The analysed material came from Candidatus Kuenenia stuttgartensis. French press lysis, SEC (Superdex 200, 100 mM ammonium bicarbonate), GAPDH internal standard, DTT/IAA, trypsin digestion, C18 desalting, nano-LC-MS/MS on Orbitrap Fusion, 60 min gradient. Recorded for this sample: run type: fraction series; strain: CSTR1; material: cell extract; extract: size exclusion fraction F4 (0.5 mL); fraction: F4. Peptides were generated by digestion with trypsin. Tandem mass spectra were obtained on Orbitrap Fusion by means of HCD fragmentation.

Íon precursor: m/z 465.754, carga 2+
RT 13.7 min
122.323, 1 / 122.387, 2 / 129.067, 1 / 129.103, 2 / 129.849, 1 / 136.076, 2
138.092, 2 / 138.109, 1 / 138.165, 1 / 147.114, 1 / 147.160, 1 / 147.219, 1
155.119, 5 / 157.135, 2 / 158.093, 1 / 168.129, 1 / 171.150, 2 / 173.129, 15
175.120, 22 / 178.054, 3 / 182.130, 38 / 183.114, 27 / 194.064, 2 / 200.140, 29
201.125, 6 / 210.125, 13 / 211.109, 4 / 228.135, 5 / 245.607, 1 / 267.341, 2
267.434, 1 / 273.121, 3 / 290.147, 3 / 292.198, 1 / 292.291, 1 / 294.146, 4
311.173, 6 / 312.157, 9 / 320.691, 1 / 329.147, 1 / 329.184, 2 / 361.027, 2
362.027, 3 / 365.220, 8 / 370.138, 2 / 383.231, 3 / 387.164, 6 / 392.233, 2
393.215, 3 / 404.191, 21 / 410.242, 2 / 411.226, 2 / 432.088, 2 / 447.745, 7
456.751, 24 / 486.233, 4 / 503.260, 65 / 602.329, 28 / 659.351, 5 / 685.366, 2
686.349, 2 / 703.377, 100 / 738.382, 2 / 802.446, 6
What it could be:
- QVTVVNDR 99%
Elemental formula: C38H67N13O14; Theoretical neutral mass: 929.4930 Da; Share of listed intensity explained: 78%; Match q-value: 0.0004; Source protein: DNA-directed RNA polymerase subunit beta' (rpoC, Q1Q127); Position in protein: 551-558; Precursor neutral mass: 929.493 Da; Stretches of unproven order: none
Ion assignments:
175.120 → y1
290.147 → y2
404.191 → y3
503.260 → y4
602.329 → y5
703.377 → y6
802.446 → y7
228.135 → b2
329.184 → b3
158.093 → y1-NH3
273.121 → y2-NH3
387.164 → y3-NH3
486.233 → y4-NH3
685.366 → y6-H2O
686.349 → y6-NH3
393.215 → y7-NH3++
210.125 → b2-H2O
211.109 → b2-NH3
311.173 → b3-H2O
312.157 → b3-NH3
410.242 → b4-H2O
411.226 → b4-NH3
738.382 → b7-H2O
200.140 → a2
456.751 → prec-H2O++
173.129 → int VT-CO
183.114 → int VT-H2O
201.125 → int VT
329.147 → int VND